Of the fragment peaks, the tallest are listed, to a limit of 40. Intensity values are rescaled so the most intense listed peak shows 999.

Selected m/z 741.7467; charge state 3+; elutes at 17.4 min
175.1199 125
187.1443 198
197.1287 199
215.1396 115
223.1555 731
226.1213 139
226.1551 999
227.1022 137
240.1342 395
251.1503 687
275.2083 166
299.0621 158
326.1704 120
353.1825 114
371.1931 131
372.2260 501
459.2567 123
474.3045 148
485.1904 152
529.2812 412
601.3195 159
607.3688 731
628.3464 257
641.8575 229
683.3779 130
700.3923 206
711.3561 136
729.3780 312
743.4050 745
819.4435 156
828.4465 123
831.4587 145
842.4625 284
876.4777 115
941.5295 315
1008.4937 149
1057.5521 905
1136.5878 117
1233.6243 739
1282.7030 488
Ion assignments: 275.2083 (y2 +KK), 474.3045 (y4 +AQ), 831.4587 (y7 +EEV), 1057.5521 (y9 +PE), 529.2812 (y9++), 1282.7030 (y11 +PK), 641.8575 (y11++), 876.4777 (y15++), 215.1396 (b2 +LT), 601.3195 (b5 +EKE), 729.3780 (b6 +Q), 842.4625 (b7 +I), 941.5295 (b8 +V), 197.1287 (b2-H2O), 326.1704 (b3-H2O), 187.1443 (a2), 353.1825 (int(EQI-H2O)), 371.1931 (int(EQI)), 485.1904 (int(PEEE))
Shortlist: {"LTEKEQIVPKPEEEVAQKK": 0.99}
Modified residues: none
Intensity explained: 39%
Bonds covered: 10 of 18
Precursor neutral mass: 2222.218 Da
Residues the ladder does not order: L1-T2, E3-K4, P9-K10, P11-E12, E13-V15, A16-Q17

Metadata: The analysed material came from Homo sapiens. Sample details: material: lung tissue; clinical group: lung squamous cell carcinoma tumor; method: label-free LC-MS/MS, Q Exactive, basic reversed-phase fractionation; fraction: bRPLC fraction 04. Spectra were acquired by HCD fragmentation.